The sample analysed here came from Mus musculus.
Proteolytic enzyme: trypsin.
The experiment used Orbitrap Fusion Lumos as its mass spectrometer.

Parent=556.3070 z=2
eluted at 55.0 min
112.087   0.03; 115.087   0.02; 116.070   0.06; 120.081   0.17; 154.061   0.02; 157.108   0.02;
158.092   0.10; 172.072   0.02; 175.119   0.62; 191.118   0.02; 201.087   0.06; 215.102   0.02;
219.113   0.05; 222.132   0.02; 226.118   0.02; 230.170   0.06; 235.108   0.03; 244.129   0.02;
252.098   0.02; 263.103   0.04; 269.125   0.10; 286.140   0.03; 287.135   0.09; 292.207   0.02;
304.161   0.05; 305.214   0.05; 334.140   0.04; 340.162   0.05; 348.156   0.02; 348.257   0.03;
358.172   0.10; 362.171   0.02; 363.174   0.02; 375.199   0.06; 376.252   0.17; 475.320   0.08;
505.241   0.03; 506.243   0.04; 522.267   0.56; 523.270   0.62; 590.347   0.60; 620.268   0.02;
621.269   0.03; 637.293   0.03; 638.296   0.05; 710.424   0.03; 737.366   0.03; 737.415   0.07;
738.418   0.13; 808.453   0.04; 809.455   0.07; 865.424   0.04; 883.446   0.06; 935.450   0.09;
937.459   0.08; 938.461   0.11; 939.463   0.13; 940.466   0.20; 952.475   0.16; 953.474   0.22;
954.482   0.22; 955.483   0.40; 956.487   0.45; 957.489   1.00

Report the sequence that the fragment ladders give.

Neutral precursor mass: 1110.599 Da, from m/z 556.3070 at charge 2+.

y series, C-terminal end first, starting from the mass of water plus a proton (19.018):
y1 175.119: +156.101 = R
y2 304.161: +129.042 = E
y3 375.199: +71.038 = A
y4 522.267: +147.068 = F
y5 637.293: +115.026 = D
Whole peptide (MH+) minus the last y ion: 474.31 = a gap (could be A + V, or G + L/I, after taking off the terminal +304.21, in either order)

b ladder as read from the N-terminus, with a proton (1.007) as the base:
b1 376.252: +375.245 = A with the terminal +304.21
b2 475.320: +99.068 = V
b3 590.347: +115.027 = D
b4 737.415: +147.068 = F
b5 808.453: +71.038 = A
The last b ion falls 285.14 short of MH+ minus water, which corresponds to a gap (could be E + R, or V + W, in either order)

The spectrum matches (+304.21)-AVDFAER, whose calculated mass is 1110.599 Da.

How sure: 99%
Peak assignments: {"112.087": "immonium R-NH3", "120.081": "immonium F", "157.108": "y1-H2O+", "158.092": "y1-NH3+", "175.119": "y1+", "287.135": "y2-NH3+", "304.161": "y2+", "305.214": "cleaved tag", "334.140": "int DFA", "348.156": "int FAE", "348.257": "a1+", "358.172": "y3-NH3+", "362.171": "int VDF", "375.199": "y3+", "376.252": "b1+", "475.320": "b2+", "505.241": "y4-NH3+", "522.267": "y4+", "590.347": "b3+", "620.268": "y5-NH3+", "637.293": "y5+", "737.415": "b4+", "808.453": "b5+"}